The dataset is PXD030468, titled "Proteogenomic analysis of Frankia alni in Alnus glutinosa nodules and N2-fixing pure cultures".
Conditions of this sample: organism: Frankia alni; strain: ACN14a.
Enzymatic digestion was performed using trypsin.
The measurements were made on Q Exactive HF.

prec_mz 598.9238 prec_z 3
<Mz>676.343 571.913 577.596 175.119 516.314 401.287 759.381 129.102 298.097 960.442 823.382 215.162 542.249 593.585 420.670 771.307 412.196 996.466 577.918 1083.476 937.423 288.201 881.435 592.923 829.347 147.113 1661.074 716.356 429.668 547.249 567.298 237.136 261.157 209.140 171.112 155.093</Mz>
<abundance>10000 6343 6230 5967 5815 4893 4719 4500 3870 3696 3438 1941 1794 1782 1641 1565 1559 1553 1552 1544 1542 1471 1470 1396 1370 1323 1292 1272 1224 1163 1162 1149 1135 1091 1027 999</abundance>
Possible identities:
1. HC(cam)KSEESNM(ox)C(cam)DLLR, probability 0.99
Elemental formula: C69H115N23O27S3
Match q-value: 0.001
Neutral mass: 1793.750 Da
Order not shown by the fragments: K3-E6
Matched peaks: y1 at 175.119, y2 at 288.201, y3 at 401.287, y4 at 516.314, y5 at 676.343, y6 at 823.382, y6 2+ at 412.196, y7 at 937.423, y13 2+ at 829.347, b2 at 298.097, b6 at 771.307, b7 2+ at 429.668, y6-CH4SO at 759.381, b7-H2O 2+ at 420.670, precursor-H2O 3+ at 592.923